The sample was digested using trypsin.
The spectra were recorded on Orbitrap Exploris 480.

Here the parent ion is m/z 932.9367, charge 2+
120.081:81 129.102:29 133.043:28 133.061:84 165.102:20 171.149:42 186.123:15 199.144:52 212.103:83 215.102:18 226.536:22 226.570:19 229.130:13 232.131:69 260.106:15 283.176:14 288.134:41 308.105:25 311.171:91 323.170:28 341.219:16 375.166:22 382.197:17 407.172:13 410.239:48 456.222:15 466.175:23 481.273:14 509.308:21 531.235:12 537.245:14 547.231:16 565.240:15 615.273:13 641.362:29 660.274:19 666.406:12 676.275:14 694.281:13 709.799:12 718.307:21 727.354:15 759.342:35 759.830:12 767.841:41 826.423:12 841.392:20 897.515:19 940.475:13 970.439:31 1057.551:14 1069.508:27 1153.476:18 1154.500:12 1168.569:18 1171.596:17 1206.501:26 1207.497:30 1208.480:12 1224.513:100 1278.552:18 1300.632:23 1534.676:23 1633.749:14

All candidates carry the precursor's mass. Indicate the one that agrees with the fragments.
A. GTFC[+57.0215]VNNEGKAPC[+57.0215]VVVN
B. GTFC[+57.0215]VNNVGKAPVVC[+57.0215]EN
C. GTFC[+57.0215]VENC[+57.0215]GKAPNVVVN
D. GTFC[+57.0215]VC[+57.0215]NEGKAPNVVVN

(C)
b and y ions matched to peaks: 9 for A, 4 for B, 16 for C and 13 for D.

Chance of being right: 0.99
Assigned peaks:
mz,ion
1224.51,b11
311.17,internal-PNV
133.06,y1
212.10,internal-PN
120.08,F immonium
232.13,y2
199.14,internal-VV
410.24,internal-PNVV
171.15,internal-VV-28
288.13,b3-18
767.84,b14^2
1207.50,b11-17
641.36,y6
133.04,C(cam) immonium
1206.50,b11-18
308.11,internal-FC[+57.0215]
466.18,b4
1534.68,b14
1300.63,y12
718.31,b13^2
509.31,internal-PNVVV
897.52,y9
1153.48,b10
215.10,y2-17
1171.60,y11
547.23,b5-18
186.12,internal-GK
565.24,b5
260.11,internal-C[+57.0215]V
1633.75,b15
1057.55,y10
537.25,a5
676.28,b6-18
694.28,b6
407.17,internal-FC[+57.0215]V
709.80,b13-17^2